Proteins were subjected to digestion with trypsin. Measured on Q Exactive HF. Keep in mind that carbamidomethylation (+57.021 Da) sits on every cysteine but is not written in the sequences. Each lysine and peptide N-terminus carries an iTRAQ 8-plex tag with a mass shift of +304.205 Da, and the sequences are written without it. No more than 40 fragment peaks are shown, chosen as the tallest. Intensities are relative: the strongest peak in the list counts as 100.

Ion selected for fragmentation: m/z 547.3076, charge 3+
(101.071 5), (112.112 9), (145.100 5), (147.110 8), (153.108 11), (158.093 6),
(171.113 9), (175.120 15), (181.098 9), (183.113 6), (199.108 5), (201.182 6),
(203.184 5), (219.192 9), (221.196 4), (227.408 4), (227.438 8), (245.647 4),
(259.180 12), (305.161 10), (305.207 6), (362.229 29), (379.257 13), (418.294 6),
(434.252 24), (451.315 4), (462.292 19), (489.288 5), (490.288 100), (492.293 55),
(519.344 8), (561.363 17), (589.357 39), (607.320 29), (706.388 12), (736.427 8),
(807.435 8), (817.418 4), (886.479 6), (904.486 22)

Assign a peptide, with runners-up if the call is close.
GQVFPTVN[Deamidated]GLFR (0.99)

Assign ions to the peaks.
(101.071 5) [imm Q], (112.112 9) [?], (145.100 5) [?], (147.110 8) [?], (153.108 11) [?], (158.093 6) [y1-NH3],
(171.113 9) [internal-GL], (175.120 15) [y1], (181.098 9) [internal-PT-H2O], (183.113 6) [?], (199.108 5) [internal-PT], (201.182 6) [?],
(203.184 5) [?], (219.192 9) [?], (221.196 4) [?], (227.408 4) [?], (227.438 8) [?], (245.647 4) [?],
(259.180 12) [?], (305.161 10) [y2-NH3], (305.207 6) [?], (362.229 29) [b1], (379.257 13) [?], (418.294 6) [?],
(434.252 24) [?], (451.315 4) [?], (462.292 19) [a2], (489.288 5) [?], (490.288 100) [b2], (492.293 55) [y4],
(519.344 8) [?], (561.363 17) [a3], (589.357 39) [b3], (607.320 29) [y5], (706.388 12) [y6], (736.427 8) [b4],
(807.435 8) [y7], (817.418 4) [?], (886.479 6) [y8-H2O], (904.486 22) [y8]

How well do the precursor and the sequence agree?
Calculated m/z 547.3085 implies an error of -1.6 ppm.

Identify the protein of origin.
Transcription elongation factor SPT6 (SUPT6H, A0A452G172), residues 1498 to 1509 (shared; other genes: 4).

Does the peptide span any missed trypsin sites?
No missed sites.